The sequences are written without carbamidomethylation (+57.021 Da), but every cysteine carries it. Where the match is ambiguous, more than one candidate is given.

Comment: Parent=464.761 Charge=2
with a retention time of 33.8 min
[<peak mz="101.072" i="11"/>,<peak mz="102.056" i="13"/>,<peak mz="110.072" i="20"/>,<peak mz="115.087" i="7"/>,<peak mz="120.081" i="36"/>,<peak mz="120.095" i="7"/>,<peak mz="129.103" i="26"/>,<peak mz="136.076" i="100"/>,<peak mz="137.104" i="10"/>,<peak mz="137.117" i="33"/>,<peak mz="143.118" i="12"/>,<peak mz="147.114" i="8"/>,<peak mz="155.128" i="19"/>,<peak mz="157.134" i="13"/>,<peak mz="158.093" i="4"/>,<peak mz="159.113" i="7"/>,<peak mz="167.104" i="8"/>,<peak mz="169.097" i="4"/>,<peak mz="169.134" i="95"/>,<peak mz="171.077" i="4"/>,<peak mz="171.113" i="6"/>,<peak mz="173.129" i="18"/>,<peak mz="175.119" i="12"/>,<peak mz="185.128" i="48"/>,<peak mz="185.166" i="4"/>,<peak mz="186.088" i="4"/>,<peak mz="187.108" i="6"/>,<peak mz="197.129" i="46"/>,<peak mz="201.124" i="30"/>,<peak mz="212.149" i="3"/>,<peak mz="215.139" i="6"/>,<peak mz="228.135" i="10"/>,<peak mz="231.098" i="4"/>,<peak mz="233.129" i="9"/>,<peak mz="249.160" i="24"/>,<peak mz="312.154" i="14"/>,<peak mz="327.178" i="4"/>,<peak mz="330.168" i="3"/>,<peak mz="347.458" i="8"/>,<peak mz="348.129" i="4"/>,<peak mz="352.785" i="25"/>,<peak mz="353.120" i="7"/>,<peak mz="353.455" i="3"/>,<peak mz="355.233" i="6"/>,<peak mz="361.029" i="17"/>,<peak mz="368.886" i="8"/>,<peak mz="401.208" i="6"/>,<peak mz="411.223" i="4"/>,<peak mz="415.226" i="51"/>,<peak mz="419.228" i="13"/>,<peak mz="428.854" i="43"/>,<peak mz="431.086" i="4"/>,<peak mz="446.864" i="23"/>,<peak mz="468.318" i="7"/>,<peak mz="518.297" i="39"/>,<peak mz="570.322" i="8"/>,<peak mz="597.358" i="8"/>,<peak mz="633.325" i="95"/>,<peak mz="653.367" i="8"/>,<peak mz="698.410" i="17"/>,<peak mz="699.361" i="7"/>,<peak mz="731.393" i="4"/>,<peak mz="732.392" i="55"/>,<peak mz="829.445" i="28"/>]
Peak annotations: 185.128: y1+, 419.228: y3+, 518.297: y4+, 633.325: y5+, 732.392: y6+, 829.445: y7+, 415.226: y7++, 197.129: b2+, 411.223: b4+, 169.134: a2+, 143.118: int. VA-CO, 171.113: int. VA, 312.154: int. PVD, 136.076: immonium Y
Plausible peptides:
* VPVDVAYR(+10.01) [99%]
Mods: a heavy SILAC label on R8; Elemental formula: C36[13C]6H67N7[15N]4O12; Calculated monoisotopic mass: 927.5053 Da; Cleavages seen: 6 of 7; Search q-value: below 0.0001; Observed mass: 927.507 Da

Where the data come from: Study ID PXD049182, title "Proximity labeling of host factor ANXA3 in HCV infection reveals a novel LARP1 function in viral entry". Sample conditions: organism: Homo sapiens; hepatitis C virus; strain: Huh7.5; material: cell lysate streptavidin pull-down; extract: biotinylated proteins, streptavidin enrichment, in-gel trypsin digest. enzyme=trypsin. The mass spectrometer used was Q Exactive, with HCD as the fragmentation method.